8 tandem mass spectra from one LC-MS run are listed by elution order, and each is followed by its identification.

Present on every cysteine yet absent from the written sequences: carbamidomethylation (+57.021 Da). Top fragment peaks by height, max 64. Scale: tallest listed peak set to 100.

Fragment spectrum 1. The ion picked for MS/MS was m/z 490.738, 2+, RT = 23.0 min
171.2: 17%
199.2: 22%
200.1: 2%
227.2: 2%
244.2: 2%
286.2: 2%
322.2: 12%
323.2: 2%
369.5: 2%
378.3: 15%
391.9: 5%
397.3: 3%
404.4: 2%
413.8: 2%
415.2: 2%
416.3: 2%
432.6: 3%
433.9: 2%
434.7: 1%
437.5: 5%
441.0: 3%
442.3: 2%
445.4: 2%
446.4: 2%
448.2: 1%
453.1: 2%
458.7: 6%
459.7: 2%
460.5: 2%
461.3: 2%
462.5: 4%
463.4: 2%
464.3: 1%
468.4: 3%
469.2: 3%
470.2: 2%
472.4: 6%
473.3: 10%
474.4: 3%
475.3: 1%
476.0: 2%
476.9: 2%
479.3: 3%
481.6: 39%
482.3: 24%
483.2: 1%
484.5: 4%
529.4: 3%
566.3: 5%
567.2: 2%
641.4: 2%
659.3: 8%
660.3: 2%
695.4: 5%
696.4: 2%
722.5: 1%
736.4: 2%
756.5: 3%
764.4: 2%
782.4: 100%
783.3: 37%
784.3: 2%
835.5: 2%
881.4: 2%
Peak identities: [(322.2, "y2 +FR"), (566.3, "y4 +ED"), (695.4, "y5 +E"), (782.4, "y6 +S"), (391.9, "y6++"), (881.4, "y7 +V"), (199.2, "b2 +VV"), (286.2, "b3 +S"), (659.3, "b6 +EED"), (397.3, "b4-H2O"), (641.4, "b6-H2O"), (171.2, "a2"), (481.6, "precursor-H2O++"), (567.2, "y4 isotope"), (660.3, "b6 isotope"), (696.4, "y5 isotope"), (783.3, "y6 isotope")]
Peptide call: VVSEEDFR
ID confidence: 99%
Not ruled out: n/a

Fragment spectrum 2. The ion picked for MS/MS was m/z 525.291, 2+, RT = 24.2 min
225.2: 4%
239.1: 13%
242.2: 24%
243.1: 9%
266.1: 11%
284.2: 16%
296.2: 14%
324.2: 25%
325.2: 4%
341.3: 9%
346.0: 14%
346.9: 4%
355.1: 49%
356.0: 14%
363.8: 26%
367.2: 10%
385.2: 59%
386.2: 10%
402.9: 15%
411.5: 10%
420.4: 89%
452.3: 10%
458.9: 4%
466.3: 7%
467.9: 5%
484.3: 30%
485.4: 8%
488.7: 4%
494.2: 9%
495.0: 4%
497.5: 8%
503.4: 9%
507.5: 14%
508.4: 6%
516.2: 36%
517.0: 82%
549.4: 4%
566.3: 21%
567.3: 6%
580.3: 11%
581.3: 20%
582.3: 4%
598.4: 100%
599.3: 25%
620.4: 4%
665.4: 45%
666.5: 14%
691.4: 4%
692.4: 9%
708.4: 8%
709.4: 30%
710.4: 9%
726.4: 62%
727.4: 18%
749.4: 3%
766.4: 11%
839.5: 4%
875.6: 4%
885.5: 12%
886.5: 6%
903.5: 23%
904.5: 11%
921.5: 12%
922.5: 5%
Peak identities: [(284.2, "y2 +HK"), (385.2, "y3 +T"), (484.3, "y4 +V"), (598.4, "y5 +N"), (726.4, "y6 +Q"), (363.8, "y6++"), (839.5, "y7 +I"), (420.4, "y7++"), (324.2, "b3 +[Gln->pyro-Glu]-QVI"), (452.3, "b4 +Q"), (566.3, "b5 +N"), (665.4, "b6 +V"), (766.4, "b7 +T"), (903.5, "b8 +H"), (266.1, "y2-H2O"), (367.2, "y3-H2O"), (466.3, "y4-H2O"), (580.3, "y5-H2O"), (581.3, "y5-NH3"), (708.4, "y6-H2O"), (709.4, "y6-NH3"), (549.4, "b5-NH3"), (749.4, "b7-NH3"), (885.5, "b8-H2O"), (296.2, "a3"), (875.6, "a8"), (516.2, "precursor-H2O++"), (386.2, "y3 isotope"), (485.4, "y4 isotope"), (567.3, "b5 isotope"), (582.3, "y5-NH3 isotope"), (599.3, "y5 isotope"), (666.5, "b6 isotope"), (710.4, "y6-NH3 isotope"), (727.4, "y6 isotope"), (904.5, "b8 isotope")]
Peptide call: [Gln->pyro-Glu]-QVIQNVTHK
ID confidence: 99%
Not ruled out: n/a

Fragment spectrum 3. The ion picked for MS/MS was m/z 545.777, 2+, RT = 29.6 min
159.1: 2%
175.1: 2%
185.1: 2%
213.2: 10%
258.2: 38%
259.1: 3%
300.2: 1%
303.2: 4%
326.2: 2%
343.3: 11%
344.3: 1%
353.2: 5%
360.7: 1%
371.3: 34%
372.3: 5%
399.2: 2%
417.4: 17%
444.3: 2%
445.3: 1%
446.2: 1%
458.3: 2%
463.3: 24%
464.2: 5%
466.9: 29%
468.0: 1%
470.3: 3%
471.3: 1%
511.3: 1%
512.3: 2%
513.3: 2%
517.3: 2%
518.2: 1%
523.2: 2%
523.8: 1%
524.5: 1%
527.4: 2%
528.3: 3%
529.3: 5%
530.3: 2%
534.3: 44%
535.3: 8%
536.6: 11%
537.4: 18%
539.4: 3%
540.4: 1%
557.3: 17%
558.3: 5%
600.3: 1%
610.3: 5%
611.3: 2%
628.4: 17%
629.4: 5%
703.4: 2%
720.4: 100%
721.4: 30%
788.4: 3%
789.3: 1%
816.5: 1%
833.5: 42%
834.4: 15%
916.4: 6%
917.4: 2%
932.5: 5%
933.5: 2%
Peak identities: [(175.1, "y1 +R"), (303.2, "y2 +Q"), (463.3, "y3 +C"), (534.3, "y4 +A"), (720.4, "y5 +W"), (833.5, "y6 +I"), (417.4, "y6++"), (932.5, "y7 +V"), (466.9, "y7++"), (258.2, "b3 +SAV"), (371.3, "b4 +I"), (557.3, "b5 +W"), (628.4, "b6 +A"), (788.4, "b7 +C"), (916.4, "b8 +Q"), (517.3, "y4-NH3"), (353.2, "b4-H2O"), (539.4, "b5-H2O"), (610.3, "b6-H2O"), (343.3, "a4"), (529.3, "a5"), (536.6, "precursor-H2O++"), (372.3, "b4 isotope"), (464.2, "y3 isotope"), (518.2, "y4-NH3 isotope"), (535.3, "y4 isotope"), (540.4, "b5-H2O isotope"), (558.3, "b5 isotope"), (611.3, "b6-H2O isotope"), (629.4, "b6 isotope"), (721.4, "y5 isotope"), (789.3, "b7 isotope"), (834.4, "y6 isotope"), (917.4, "b8 isotope"), (933.5, "y7 isotope")]
Peptide call: SAVIWACQR
ID confidence: 99%
Not ruled out: n/a

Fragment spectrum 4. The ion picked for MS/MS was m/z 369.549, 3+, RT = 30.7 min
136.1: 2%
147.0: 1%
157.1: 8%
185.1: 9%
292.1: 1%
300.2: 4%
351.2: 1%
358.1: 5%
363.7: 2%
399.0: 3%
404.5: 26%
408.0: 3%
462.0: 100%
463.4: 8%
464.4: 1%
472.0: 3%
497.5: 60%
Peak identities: [(404.5, "y6++"), (462.0, "y7++ +D"), (497.5, "y8++ +A"), (185.1, "b2 +LA"), (300.2, "b3 +D"), (136.1, "immonium Y")]
Peptide call: LADLRYLSR
ID confidence: 90%
Not ruled out: n/a

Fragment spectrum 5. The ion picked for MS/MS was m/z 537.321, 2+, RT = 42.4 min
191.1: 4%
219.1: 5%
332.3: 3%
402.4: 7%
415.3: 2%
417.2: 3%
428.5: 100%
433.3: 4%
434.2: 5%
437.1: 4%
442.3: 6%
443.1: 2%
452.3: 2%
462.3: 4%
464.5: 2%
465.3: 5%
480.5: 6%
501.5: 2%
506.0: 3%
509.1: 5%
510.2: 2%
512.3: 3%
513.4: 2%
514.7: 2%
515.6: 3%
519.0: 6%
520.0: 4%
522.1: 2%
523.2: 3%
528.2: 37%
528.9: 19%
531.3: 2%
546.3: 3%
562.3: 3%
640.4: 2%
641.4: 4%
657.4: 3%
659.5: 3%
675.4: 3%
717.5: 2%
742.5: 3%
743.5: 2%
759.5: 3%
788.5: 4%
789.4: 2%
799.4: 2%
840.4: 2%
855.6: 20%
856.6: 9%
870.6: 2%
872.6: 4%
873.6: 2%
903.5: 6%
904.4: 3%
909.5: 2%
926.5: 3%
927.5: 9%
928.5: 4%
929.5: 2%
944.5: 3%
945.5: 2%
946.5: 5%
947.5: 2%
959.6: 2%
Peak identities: [(332.3, "y4"), (433.3, "y5 +T"), (546.3, "y6 +L"), (659.5, "y7 +L"), (855.6, "y9 +PV"), (428.5, "y9++"), (219.1, "b2 +AF"), (742.5, "b7"), (870.6, "b9 +GA"), (927.5, "b10 +G"), (191.1, "a2"), (528.2, "precursor-H2O++"), (743.5, "b7 isotope"), (856.6, "y9 isotope"), (928.5, "b10 isotope")]
Peptide call: AFPVLLTGAGK
ID confidence: 99%
Not ruled out: n/a

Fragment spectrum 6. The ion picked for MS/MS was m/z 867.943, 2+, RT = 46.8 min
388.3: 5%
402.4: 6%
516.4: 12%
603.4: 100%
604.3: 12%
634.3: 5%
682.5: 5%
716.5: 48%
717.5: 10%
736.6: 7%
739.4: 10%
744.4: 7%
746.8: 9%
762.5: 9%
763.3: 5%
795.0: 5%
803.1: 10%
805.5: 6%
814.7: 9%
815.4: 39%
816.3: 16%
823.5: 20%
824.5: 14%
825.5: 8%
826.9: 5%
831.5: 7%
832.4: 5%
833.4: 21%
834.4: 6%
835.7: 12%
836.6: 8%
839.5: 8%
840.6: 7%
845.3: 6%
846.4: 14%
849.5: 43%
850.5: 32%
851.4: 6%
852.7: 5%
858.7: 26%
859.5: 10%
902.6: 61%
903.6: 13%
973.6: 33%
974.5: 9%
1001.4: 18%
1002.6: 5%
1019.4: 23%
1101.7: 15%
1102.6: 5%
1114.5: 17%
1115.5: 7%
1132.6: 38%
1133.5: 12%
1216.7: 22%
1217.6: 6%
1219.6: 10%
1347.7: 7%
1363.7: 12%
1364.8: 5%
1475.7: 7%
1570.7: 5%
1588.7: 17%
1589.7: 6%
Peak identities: [(388.3, "y3 +QIK"), (516.4, "y4 +Q"), (603.4, "y5 +S"), (716.5, "y6 +I"), (902.6, "y7 +W"), (973.6, "y8 +A"), (1101.7, "y9 +Q"), (1216.7, "y10 +D"), (1363.7, "y11 +F"), (682.5, "y11++"), (746.8, "y12++ +E"), (634.3, "b5"), (762.5, "b6 +Q"), (833.4, "b7 +A"), (1019.4, "b8 +W"), (1132.6, "b9 +I"), (1219.6, "b10 +S"), (1347.7, "b11 +Q"), (1588.7, "b13 +QI"), (744.4, "b6-H2O"), (815.4, "b7-H2O"), (1001.4, "b8-H2O"), (1114.5, "b9-H2O"), (1570.7, "b13-H2O"), (604.3, "y5 isotope"), (717.5, "y6 isotope"), (763.3, "b6 isotope"), (834.4, "b7 isotope"), (903.6, "y7 isotope"), (974.5, "y8 isotope"), (1102.6, "y9 isotope"), (1133.5, "b9 isotope"), (1217.6, "y10 isotope"), (1364.8, "y11 isotope"), (1589.7, "b13 isotope")]
Peptide call: ELEFDQAWISQQIK
ID confidence: 99%
Not ruled out: n/a

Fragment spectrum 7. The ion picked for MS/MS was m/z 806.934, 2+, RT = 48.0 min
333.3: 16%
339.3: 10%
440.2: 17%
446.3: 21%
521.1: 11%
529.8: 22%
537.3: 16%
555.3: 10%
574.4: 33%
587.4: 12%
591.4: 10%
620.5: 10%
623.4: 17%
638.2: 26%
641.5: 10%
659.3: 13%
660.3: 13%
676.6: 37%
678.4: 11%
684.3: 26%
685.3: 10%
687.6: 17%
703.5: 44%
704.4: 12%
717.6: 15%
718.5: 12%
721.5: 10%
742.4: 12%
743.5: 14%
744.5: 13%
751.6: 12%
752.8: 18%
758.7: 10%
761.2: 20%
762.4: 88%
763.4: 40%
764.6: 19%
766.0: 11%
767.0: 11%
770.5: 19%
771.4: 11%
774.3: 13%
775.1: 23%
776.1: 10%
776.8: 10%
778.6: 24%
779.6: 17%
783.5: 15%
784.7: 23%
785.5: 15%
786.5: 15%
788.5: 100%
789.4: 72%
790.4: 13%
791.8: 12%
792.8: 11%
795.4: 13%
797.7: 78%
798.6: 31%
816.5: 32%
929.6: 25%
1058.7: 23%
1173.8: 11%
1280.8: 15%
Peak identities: [(333.3, "y3 +ASR"), (446.3, "y4 +I"), (574.4, "y5 +K"), (703.5, "y6 +E"), (816.5, "y7 +L"), (929.6, "y8 +L"), (1058.7, "y9 +E"), (1173.8, "y10 +D"), (587.4, "y10++"), (687.6, "y12++ +VT"), (751.6, "y13++ +Q"), (339.3, "b3 +[Gln->pyro-Glu]-QQV"), (440.2, "b4 +T"), (555.3, "b5 +D"), (684.3, "b6 +E"), (1280.8, "b11"), (676.6, "b12++ +A"), (537.3, "b5-H2O"), (797.7, "precursor-H2O++"), (685.3, "b6 isotope"), (704.4, "y6 isotope")]
Peptide call: [Gln->pyro-Glu]-QQVTDELLEKIASR
ID confidence: 99%
Not ruled out: n/a

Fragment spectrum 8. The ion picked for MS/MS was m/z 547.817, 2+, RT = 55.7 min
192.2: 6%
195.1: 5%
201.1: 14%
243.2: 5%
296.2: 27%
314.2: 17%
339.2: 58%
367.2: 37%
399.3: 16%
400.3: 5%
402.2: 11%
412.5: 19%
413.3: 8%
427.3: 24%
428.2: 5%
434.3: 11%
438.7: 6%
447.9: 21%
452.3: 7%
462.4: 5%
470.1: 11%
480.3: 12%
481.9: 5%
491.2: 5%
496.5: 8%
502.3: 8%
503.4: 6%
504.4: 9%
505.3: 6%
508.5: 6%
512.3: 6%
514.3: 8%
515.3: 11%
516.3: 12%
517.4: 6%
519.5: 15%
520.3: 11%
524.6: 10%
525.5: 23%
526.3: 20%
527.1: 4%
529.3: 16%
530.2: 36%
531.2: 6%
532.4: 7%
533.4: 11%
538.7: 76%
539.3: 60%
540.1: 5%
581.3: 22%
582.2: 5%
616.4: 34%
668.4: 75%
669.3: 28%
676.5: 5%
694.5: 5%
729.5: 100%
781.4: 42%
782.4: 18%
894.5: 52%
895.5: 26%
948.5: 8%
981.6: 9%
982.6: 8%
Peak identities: [(434.3, "y3 +WTK"), (581.3, "y4 +F"), (668.4, "y5 +S"), (781.4, "y6 +L"), (894.5, "y7 +L"), (447.9, "y7++"), (981.6, "y8 +S"), (201.1, "b2 +LS"), (314.2, "b3 +L"), (427.3, "b4 +L"), (514.3, "b5 +S"), (948.5, "b8 +FWT"), (296.2, "b3-H2O"), (496.5, "b5-H2O"), (399.3, "a4"), (538.7, "precursor-H2O++"), (428.2, "b4 isotope"), (582.2, "y4 isotope"), (669.3, "y5 isotope"), (782.4, "y6 isotope"), (895.5, "y7 isotope")]
Peptide call: LSLLSFWTK
ID confidence: 99%
Not ruled out: n/a

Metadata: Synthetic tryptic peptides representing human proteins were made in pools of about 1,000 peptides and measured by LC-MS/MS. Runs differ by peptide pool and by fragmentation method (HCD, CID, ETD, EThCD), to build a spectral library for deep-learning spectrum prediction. Fragmentation was carried out by CID, with Orbitrap Fusion ETD as the instrument. Fragment tolerance: 0.5 m/z. Material: synthetic peptides.